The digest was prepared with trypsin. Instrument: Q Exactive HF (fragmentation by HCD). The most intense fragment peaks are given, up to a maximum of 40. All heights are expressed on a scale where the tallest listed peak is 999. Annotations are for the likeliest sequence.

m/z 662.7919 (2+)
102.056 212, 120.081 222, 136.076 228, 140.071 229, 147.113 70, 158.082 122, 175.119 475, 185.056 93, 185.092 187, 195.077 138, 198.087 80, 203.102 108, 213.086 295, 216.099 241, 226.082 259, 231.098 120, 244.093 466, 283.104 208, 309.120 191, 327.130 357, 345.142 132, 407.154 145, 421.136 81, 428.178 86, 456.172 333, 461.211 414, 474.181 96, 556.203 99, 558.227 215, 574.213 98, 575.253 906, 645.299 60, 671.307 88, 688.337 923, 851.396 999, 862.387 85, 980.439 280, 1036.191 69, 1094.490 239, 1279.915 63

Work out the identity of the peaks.
a1+ (102.056), imm. Y (136.076), y1+ (175.119), internal TN-H2O (198.087), a2+ (203.102), b2-H2O+ (213.086), internal TN (216.099), internal NE-H2O (226.082), b2+ (231.098), internal NE (244.093), b3-H2O+ (327.130), b3+ (345.142), internal NEY (407.154), b4-H2O+ (456.172), y4+ (461.211), b4+ (474.181), y5-NH3+ (558.227), y5+ (575.253), y6-NH3+ (671.307), y6+ (688.337), y7+ (851.396), y8+ (980.439), y9+ (1094.490)

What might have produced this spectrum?
ETNEYLNGNDR
ID confidence: almost certain